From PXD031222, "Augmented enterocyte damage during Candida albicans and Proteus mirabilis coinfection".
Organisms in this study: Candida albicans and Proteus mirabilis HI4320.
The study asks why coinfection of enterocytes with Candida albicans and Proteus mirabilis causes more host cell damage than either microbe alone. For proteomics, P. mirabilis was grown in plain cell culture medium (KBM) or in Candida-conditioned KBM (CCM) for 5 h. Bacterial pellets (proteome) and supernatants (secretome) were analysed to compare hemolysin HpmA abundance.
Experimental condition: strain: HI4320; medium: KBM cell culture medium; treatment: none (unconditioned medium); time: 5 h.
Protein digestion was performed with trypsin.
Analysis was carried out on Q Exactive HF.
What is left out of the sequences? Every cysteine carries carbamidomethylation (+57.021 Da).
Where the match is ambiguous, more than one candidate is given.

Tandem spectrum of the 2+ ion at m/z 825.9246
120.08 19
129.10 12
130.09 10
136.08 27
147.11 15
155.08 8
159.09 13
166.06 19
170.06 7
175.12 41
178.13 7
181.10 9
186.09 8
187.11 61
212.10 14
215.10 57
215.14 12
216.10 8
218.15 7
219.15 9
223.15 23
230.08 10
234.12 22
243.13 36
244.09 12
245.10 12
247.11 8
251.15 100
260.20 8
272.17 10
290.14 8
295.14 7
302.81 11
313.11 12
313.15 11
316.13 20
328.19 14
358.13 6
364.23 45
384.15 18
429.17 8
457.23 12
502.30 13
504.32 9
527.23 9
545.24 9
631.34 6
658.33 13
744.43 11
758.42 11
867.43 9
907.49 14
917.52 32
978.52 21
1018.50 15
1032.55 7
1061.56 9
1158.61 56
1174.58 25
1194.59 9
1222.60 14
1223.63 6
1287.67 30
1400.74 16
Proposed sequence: DVLEYNPNTTMIIK [almost certain]
Modifications: none
Theoretical neutral mass: 1649.8335 Da
Precursor error: +0.7 ppm
Bonds covered: 7 of 13
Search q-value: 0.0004
Species: Proteus mirabilis
Measured neutral mass: 1649.835 Da
Matched peaks:
129.10,y1-H2O
130.09,y1-NH3
136.08,Imm-Y
147.11,y1
187.11,a2
215.10,b2
260.20,y2
295.14,PNT-H2O internal
313.15,PNT internal
328.19,b3
457.23,b4
504.32,y4
545.24,PNTTM internal
917.52,y8
1194.59,y10